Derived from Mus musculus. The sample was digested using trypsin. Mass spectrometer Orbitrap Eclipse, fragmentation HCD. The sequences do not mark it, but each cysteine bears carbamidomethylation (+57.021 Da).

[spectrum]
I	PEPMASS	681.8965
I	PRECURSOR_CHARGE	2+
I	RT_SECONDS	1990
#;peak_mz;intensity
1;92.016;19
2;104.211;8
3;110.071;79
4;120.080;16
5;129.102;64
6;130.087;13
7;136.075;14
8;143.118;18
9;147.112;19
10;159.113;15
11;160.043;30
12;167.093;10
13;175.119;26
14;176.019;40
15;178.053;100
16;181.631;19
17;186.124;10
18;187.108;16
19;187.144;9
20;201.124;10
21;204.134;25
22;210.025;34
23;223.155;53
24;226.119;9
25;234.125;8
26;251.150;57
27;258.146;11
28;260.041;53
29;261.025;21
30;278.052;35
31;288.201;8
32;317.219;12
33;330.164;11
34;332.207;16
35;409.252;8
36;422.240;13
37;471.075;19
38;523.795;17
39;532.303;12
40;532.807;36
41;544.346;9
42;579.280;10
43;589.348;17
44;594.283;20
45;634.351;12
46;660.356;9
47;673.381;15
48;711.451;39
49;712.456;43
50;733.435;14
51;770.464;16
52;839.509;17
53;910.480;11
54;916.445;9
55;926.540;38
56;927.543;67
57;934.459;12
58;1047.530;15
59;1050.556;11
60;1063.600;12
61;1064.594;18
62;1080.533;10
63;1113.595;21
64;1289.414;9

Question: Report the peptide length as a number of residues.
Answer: 12 residues long.

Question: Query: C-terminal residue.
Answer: Arginine (R).

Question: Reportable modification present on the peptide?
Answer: No modifications to list.

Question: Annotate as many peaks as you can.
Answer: 175.119 y1 +R | 288.201 y2 +I | 711.451 y6 | 839.509 y7 +Q | 926.540 y8 +S | 1063.600 y9 +H | 532.303 y9++ | 187.108 b2 +SV | 523.795 y9-NH3++ | 159.113 a2 | 673.381 precursor-NH3++ | 110.071 immonium H

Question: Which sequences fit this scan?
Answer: SVLHSQPIVNIR, probability 0.99